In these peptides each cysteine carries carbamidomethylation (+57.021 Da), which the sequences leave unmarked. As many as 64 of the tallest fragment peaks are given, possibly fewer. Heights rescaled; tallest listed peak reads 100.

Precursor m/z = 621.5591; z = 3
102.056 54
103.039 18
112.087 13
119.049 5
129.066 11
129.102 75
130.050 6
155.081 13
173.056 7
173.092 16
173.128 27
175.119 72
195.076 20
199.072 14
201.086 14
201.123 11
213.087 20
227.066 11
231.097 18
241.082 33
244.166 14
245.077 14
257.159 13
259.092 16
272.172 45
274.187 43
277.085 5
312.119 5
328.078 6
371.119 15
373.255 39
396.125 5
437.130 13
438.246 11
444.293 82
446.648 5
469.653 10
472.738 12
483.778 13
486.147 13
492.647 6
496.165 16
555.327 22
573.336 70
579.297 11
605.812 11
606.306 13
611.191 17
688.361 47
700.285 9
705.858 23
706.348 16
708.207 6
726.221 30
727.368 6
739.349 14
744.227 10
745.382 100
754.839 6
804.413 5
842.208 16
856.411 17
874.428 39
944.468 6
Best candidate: EEAS[Phospho]DDDM[Oxidation]EGDEAVVR (secure)
PTMs: phosphorylation on S4 and oxidation on M8; Molecular formula: C68H108N19O38PS; Monoisotopic mass: 1861.6561 Da; Backbone bonds with an ion: 10 of 15; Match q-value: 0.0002; Neutral mass: 1861.655 Da
Interpreted peaks:
102.056	a1
112.087	imm R-NH3
173.056	int GD
173.092	int EA-CO
175.119	y1
201.086	int EA
227.066	int DE-H2O
231.097	a2
241.082	b2-H2O
245.077	int DE
257.159	y2-NH3
259.092	b2
274.187	y2
277.085	int M[Oxidation]E
312.119	b3-H2O
373.255	y3
444.293	y4
555.327	y5-H2O
573.336	y5
688.361	y6
727.368	y7-H2O
744.227	b7-H3PO4
745.382	y7
842.208	b7
856.411	y8-H2O
874.428	y8

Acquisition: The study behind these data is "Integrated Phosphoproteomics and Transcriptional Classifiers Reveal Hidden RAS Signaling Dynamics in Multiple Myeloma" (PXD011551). Taxonomy: Homo sapiens. Sample details: health: multiple myeloma; strain: AMO-1; extract: phosphopeptide enrichment (Fe3+-IMAC). Cleaved with trypsin. Acquisition: HCD on Q Exactive Plus.